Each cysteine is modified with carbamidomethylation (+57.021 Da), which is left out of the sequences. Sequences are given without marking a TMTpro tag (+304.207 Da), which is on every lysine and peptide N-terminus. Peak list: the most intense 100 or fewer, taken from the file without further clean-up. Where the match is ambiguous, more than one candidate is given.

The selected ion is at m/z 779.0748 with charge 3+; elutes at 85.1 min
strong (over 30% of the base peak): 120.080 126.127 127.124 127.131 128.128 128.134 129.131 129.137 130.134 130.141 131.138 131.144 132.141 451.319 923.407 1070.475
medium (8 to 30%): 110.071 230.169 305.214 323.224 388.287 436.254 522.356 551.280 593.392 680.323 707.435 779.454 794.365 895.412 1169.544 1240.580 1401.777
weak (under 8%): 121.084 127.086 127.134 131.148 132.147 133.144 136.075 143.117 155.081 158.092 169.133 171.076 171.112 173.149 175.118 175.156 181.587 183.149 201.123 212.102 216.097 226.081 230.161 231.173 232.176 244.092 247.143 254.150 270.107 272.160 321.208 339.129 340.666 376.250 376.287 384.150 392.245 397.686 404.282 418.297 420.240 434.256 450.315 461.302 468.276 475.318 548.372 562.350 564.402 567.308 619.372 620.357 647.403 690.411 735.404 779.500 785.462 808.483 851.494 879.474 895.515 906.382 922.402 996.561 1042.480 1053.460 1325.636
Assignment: MDENEFVAVTSTNAAK
Confidence: 0.99
Modifications: only the fixed ones
Chemical formula: C88[13C]14H165N21[15N]4O34S
Monoisotopic mass: 2334.2023 Da
Explained intensity: 85%
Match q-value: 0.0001
Protein: Dihydropyrimidinase-related protein 4 (Dpysl4, O35098)
Position in protein: 375-390
Taxon: Mus musculus
Ion assignments:
mz,ion
120.080,imm. F
121.084,imm. F iso1
126.127,reporter
127.124,reporter
127.131,reporter
127.134,reporter
128.128,reporter
128.134,reporter
129.131,reporter
129.137,reporter
130.134,reporter
130.141,reporter
131.138,reporter
131.144,reporter
131.148,reporter
132.141,reporter
132.147,reporter
133.144,reporter
143.117,internal-VA-CO
171.112,internal-VA
201.123,internal-VT
216.097,internal-TN
226.081,internal-EN-H2O
244.092,internal-EN
247.143,internal-FV
254.150,internal-AVT-H2O
272.160,internal-AVT
305.214,cleaved tag
436.254,b(1)
451.319,y(1)
522.356,y(2)
551.280,b(2)
593.392,y(3)
680.323,b(3)
690.411,y(4)-NH3
707.435,y(4)
794.365,b(4)
808.483,y(5)
895.412,a(5)
895.515,y(6)
906.382,b(5)-NH3
923.407,b(5)
996.561,y(7)
1042.480,a(6)
1070.475,b(6)
1169.544,b(7)
1240.580,b(8)

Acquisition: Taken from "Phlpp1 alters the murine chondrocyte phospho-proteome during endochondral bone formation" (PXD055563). The specimen is from Mus musculus. Sample conditions: material: chondrocytes; extract: total protein (unenriched); fraction: 11. enzyme=trypsin. Instrument used: Orbitrap Fusion Lumos.